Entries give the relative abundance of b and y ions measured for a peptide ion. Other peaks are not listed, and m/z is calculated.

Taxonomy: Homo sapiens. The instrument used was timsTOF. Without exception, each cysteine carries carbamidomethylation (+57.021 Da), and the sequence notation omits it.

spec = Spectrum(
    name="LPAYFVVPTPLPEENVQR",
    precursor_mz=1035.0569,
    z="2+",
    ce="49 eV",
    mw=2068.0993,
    ms2={282.181: (3914, "b3"), 445.245: (3767, "b4"), 592.313: (3044, "b5"), 645.331: (4492, "y5"), 691.381: (5122, "b6"), 774.374: (6523, "y6"), 790.450: (10000, "b7"), 871.427: (2561, "y7"), 984.511: (3044, "y8"), 988.550: (1932, "b9"), 1182.611: (2271, "y10"), 1279.664: (3865, "y11")}
)

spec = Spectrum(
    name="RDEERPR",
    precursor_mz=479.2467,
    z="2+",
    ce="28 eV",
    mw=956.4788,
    ms2={272.135: (8848, "b2"), 272.172: (7700, "y2"), 401.178: (3716, "b3"), 557.315: (5664, "y4"), 686.322: (10000, "b5"), 686.358: (2389, "y5"), 783.374: (5400, "b6"), 801.385: (3716, "y6")}
)

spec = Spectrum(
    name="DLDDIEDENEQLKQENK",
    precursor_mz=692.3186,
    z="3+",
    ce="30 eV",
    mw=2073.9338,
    ms2={261.156: (3333, "y2"), 344.145: (3970, "b3"), 459.172: (5195, "b4"), 518.257: (2598, "y4"), 572.256: (2893, "b5"), 630.315: (4902, "y10++"), 646.352: (2695, "y5"), 687.828: (7207, "y11++"), 752.350: (6177, "y12++"), 759.436: (1715, "y6"), 808.892: (6763, "y13++"), 866.405: (3921, "y14++"), 887.495: (3333, "y7"), 923.919: (10000, "y15++"), 1016.537: (4019, "y8"), 1130.580: (490, "y9"), 1374.650: (931, "y11")}
)

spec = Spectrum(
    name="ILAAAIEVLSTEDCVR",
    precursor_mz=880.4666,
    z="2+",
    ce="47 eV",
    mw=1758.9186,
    ms2={298.213: (6816, "b3"), 369.250: (8965, "b4"), 434.218: (9702, "y3"), 440.287: (8076, "b5"), 549.245: (5557, "y4"), 678.288: (10000, "y5"), 682.413: (5405, "b7"), 779.335: (2222, "y6"), 781.482: (6592, "b8"), 866.367: (2666, "y7"), 979.451: (3555, "y8"), 1078.520: (1926, "y9"), 1207.562: (7925, "y10"), 1320.646: (2593, "y11")}
)

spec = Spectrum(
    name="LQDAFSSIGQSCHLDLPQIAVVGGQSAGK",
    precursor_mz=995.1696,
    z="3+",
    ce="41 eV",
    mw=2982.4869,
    ms2={275.171: (5479, "y3"), 357.177: (3713, "b3"), 428.214: (3809, "b4"), 547.283: (3477, "y6"), 575.282: (2333, "b5"), 604.305: (10000, "y7"), 606.341: (5142, "y13++"), 662.314: (4429, "b6"), 662.883: (6714, "y14++"), 703.373: (7617, "y8"), 749.346: (1952, "b7"), 772.862: (3237, "b14++"), 802.442: (7144, "y9"), 830.375: (4524, "b15++"), 845.468: (2000, "y17++"), 862.430: (3381, "b8"), 873.479: (4094, "y10"), 886.917: (6143, "b16++"), 919.452: (1904, "b9"), 925.483: (4810, "y18++"), 935.444: (2761, "b17++"), 968.999: (3191, "y19++"), 986.563: (2428, "y11"), 999.473: (1714, "b18++"), 1033.028: (2761, "y20++"), 1047.510: (1381, "b10"), 1056.015: (3191, "b19++"), 1061.539: (6812, "y21++"), 1091.533: (5903, "b20++"), 1114.621: (1428, "y12"), 1118.081: (1095, "y22++"), 1141.068: (2571, "b21++"), 1161.597: (2952, "y23++"), 1205.113: (905, "y24++"), 1211.674: (3286, "y13"), 1278.647: (3286, "y25++"), 1294.573: (1381, "b12"), 1314.166: (2524, "y26++"), 1324.758: (2333, "y14"), 1371.679: (3286, "y27++")}
)

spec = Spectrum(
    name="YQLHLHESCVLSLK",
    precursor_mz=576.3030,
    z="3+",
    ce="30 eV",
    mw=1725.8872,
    ms2={260.197: (4497, "y2"), 292.129: (3923, "b2"), 347.229: (3396, "y3"), 396.711: (6553, "b6++"), 405.213: (1675, "b3"), 460.313: (3206, "y4"), 461.233: (4546, "b7++"), 504.749: (4832, "b8++"), 542.272: (1388, "b4"), 559.381: (6362, "y5"), 584.764: (5264, "b9++"), 593.318: (3301, "y10++"), 634.298: (3875, "b10++"), 655.356: (2106, "b5"), 661.848: (2537, "y11++"), 690.840: (3733, "b11++"), 718.390: (10000, "y12++"), 719.412: (526, "y6"), 734.356: (4258, "b12++"), 782.419: (4451, "y13++"), 792.415: (3733, "b6"), 806.444: (2966, "y7"), 921.458: (1436, "b7"), 935.487: (3350, "y8"), 1008.490: (2966, "b8"), 1072.546: (2345, "y9")}
)

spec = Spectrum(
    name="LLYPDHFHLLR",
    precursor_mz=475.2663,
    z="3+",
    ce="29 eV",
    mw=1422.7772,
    ms2={288.203: (3706, "y2"), 401.287: (5234, "y3"), 411.740: (4177, "y6++"), 469.254: (5527, "y7++"), 517.780: (10000, "y8++"), 538.346: (5469, "y4"), 599.312: (3706, "y9++"), 685.414: (9941, "y5"), 822.473: (3647, "y6"), 937.500: (4529, "y7"), 1034.553: (3411, "y8")}
)

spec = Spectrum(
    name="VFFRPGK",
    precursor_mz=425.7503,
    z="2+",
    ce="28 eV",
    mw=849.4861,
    ms2={301.187: (3140, "y3"), 457.288: (1555, "y4"), 550.314: (1555, "b4"), 604.357: (10000, "y5"), 704.388: (2012, "b6"), 751.425: (6709, "y6")}
)

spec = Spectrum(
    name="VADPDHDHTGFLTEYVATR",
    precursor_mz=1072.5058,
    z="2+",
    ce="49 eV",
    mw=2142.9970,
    ms2={347.204: (6709, "y3"), 609.336: (1184, "y5"), 635.278: (3157, "b6"), 738.378: (10000, "y6"), 750.305: (8027, "b7"), 839.426: (5923, "y7"), 887.364: (9341, "b8"), 952.510: (8555, "y8"), 988.412: (1578, "b9"), 1045.433: (8291, "b10"), 1099.578: (9341, "y9"), 1156.600: (8555, "y10"), 1394.706: (3684, "y12")}
)

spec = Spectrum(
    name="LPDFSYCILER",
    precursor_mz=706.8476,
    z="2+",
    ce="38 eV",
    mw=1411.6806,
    ms2={304.162: (2688, "y2"), 326.171: (4062, "b3"), 417.246: (10000, "y3"), 473.239: (3000, "b4"), 530.330: (4875, "y4"), 560.271: (5000, "b5"), 690.360: (4062, "y5"), 723.335: (2312, "b6"), 853.424: (3875, "y6"), 940.456: (4250, "y7"), 1087.524: (4375, "y8"), 1109.534: (2625, "b9"), 1202.551: (6875, "y9"), 1299.604: (1625, "y10")}
)

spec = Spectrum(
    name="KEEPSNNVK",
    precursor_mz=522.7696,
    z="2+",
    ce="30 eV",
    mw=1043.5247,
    ms2={258.145: (7749, "b2"), 387.187: (2296, "b3"), 474.267: (10000, "y4"), 658.352: (7319, "y6"), 685.315: (1005, "b6"), 787.394: (1627, "y7"), 898.427: (4880, "b8"), 916.437: (3396, "y8")}
)

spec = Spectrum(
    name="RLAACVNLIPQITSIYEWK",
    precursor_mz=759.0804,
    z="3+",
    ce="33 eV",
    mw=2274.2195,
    ms2={449.750: (10000, "b8++"), 572.297: (4370, "b5"), 625.298: (2717, "y4"), 632.832: (1893, "y10++"), 671.366: (6895, "b6"), 689.374: (3933, "y11++"), 725.914: (2961, "b13++"), 785.409: (3059, "b7"), 898.493: (2961, "b8"), 926.462: (2087, "y7"), 1011.577: (3542, "b9"), 1264.657: (1699, "y10")}
)

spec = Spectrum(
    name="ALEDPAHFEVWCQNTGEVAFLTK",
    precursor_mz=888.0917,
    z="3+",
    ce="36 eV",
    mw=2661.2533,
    ms2={508.313: (3518, "y4"), 579.350: (4758, "y5"), 648.306: (4758, "b11++"), 684.335: (3931, "y12++"), 728.322: (10000, "b12++"), 777.375: (6069, "y13++"), 864.483: (3862, "y8"), 965.530: (3103, "y9"), 1109.526: (2207, "b10"), 1207.632: (621, "y11"), 1295.605: (1655, "b11"), 1455.636: (2896, "b12")}
)